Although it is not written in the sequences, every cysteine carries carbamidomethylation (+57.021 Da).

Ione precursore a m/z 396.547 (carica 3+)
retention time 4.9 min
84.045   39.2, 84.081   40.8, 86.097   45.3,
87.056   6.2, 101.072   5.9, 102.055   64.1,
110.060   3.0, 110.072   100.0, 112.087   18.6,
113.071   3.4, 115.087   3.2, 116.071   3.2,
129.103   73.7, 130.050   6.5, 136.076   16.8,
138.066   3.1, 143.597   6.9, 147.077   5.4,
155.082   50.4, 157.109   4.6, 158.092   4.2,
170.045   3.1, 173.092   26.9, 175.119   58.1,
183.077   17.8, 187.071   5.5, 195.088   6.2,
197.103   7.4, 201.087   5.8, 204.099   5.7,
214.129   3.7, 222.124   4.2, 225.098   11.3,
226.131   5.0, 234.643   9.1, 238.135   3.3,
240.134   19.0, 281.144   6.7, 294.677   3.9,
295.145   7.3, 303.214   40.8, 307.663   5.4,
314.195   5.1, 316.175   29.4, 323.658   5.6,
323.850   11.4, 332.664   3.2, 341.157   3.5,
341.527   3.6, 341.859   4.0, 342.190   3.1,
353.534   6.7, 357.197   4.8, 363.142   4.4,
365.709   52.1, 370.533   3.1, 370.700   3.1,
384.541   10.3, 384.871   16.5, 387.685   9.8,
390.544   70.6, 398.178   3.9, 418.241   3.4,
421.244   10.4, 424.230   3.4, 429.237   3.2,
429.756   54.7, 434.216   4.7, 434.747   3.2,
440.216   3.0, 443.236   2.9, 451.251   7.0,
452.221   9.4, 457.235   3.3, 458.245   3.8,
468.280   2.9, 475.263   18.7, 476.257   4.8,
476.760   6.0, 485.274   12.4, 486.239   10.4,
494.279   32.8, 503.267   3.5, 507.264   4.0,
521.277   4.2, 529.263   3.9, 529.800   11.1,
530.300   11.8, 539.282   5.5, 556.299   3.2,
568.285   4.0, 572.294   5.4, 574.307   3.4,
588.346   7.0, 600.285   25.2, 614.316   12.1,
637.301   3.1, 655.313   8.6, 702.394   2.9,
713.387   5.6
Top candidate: EAEKVYHRR
Conf.: confident
Modifications: none; Formula: C51H82N18O15; Monoisotopic mass: 1186.6207 Da; Share of listed intensity explained: 57%; Cleavages seen: 7 of 8; Taxon: Mus musculus; Observed mass: 1186.619 Da
Annotated peaks: immonium E-H2O 84.045 | immonium K-NH3 84.081 | a1 102.055 | immonium H 110.072 | immonium R-NH3 112.087 | immonium Y 136.076 | y1-H2O 157.109 | y1-NH3 158.092 | a2 173.092 | y1 175.119 | b2-H2O 183.077 | b2 201.087 | y3-NH3++ 226.131 | y3++ 234.643 | y4-NH3++ 307.663 | y2-NH3 314.195 | y4++ 316.175 | y8+++ 353.534 | y5-NH3++ 357.197 | y5++ 365.709 | p-H2O+++ 390.544 | y6-NH3++ 421.244 | y6++ 429.756 | b4-H2O 440.216 | y3-NH3 451.251 | int(YHR) 457.235 | y3 468.280 | y7-H2O++ 485.274 | y7++ 494.279 | b8++ 507.264 | y8++ 529.800 | y8++ isotope 530.300 | b5-H2O 539.282 | int(VYHR) 556.299 | y4-NH3 614.316 | y5-NH3 713.387

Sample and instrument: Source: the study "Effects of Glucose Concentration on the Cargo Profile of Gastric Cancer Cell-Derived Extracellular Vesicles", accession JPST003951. Organism(s): Mus musculus. Sample conditions: strain: GAN-KP gastric cancer cells; material: extracellular vesicles from conditioned medium. The digest was prepared with trypsin. Mass spectrometer used: Q Exactive.